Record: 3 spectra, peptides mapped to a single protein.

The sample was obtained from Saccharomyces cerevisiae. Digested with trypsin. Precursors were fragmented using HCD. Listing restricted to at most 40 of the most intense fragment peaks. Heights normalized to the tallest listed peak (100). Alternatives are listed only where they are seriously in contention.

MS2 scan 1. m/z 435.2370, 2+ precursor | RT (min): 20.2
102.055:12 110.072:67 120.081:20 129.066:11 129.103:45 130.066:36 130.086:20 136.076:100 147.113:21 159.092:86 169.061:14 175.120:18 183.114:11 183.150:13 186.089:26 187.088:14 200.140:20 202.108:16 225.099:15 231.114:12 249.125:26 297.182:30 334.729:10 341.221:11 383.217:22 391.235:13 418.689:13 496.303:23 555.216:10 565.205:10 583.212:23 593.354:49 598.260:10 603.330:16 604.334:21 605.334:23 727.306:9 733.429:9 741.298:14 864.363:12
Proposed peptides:
#1 EFPLAHR	95%
Peaks accounted for: a1 (102.055), immonium H (110.072), immonium F (120.081), y1 (175.120), a2 (249.125), y5++ (297.182), y3 (383.217), y4 (496.303), y5 (593.354)

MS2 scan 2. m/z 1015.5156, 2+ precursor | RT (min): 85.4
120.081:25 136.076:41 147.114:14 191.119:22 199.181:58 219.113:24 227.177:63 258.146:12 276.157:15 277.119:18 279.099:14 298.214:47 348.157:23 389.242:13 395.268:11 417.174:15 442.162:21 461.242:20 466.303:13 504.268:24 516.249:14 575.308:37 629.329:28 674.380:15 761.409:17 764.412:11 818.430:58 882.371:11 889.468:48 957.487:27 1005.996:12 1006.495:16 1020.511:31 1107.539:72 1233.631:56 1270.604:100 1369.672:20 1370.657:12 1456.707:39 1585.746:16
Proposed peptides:
#1 LIAFESVYSMAGSVADIEK	99%
Peaks accounted for: immonium F (120.081), immonium Y (136.076), y1 (147.114), int AF-CO (191.119), a2 (199.181), int AF (219.113), b2 (227.177), y2-H2O (258.146), y2 (276.157), int FE (277.119), b3 (298.214), int AFE (348.157), y3 (389.242), int IAFE (461.242), y4 (504.268), y5 (575.308), y6 (674.380), y7 (761.409), y8 (818.430), y9 (889.468), y10 (1020.511), y11 (1107.539), y12 (1270.604), y13 (1369.672), y14 (1456.707), y15 (1585.746)

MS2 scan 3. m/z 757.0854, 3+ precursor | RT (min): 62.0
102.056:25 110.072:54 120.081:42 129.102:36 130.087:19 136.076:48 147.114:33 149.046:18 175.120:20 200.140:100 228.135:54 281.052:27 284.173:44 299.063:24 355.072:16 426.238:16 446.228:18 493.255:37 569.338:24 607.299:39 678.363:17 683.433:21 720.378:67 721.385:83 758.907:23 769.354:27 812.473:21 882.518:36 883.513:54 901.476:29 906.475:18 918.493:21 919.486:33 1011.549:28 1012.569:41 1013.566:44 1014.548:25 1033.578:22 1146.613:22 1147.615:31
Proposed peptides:
#1 NIAGHNIPTLNLEAELATLHK	99%
Peaks accounted for: immonium E (102.056), immonium H (110.072), y1-H2O (129.102), y1-NH3 (130.087), y1 (147.114), a2 (200.140), b2 (228.135), y2 (284.173), int NIPT (426.238), b5 (493.255), y5 (569.338), b6 (607.299), b7 (720.378), b14-NH3++ (721.385), y8 (882.518), b9 (918.493), y9 (1011.549), y19-H2O++ (1012.569), b10-H2O (1013.566), b10-NH3 (1014.548)

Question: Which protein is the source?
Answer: 5-aminolevulinate synthase, mitochondrial (HEM1, P09950).

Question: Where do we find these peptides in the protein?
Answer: EFPLAHR (102-108), NIAGHNIPTLNLEAELATLHK (152-172), LIAFESVYSMAGSVADIEK (248-266).

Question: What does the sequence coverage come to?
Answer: 47 out of 548 residues (9%).